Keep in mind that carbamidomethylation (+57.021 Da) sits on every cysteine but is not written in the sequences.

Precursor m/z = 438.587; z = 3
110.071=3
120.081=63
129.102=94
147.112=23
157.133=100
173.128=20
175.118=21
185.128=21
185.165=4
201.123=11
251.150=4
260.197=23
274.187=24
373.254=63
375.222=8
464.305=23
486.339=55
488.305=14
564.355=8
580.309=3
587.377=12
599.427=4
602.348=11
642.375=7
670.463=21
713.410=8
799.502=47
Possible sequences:
* LHVETFVLDLK (weak, 50%)
* LHVETFVLDIK (weak, 50%)
Neutral mass: 1312.739 Da
Identified fragments (best match):
- H immonium, 110.071
- F immonium, 120.081
- y1-H2O, 129.102
- y1, 147.112
- b2, 251.150
- y2, 260.197
- y3, 375.222
- y4, 488.305
- b5, 580.309
- y5, 587.377

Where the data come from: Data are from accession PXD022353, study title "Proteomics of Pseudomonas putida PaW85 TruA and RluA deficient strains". Organism of origin: Pseudomonas putida KT2440. Sample details: strain: PaW85 (KT2440 isogenic); material: whole cells; genotype: truA deletion; medium: M9 glucose + casamino acids; time: mid-log phase. Protease: trypsin. The mass spectrometer was LTQ Orbitrap XL.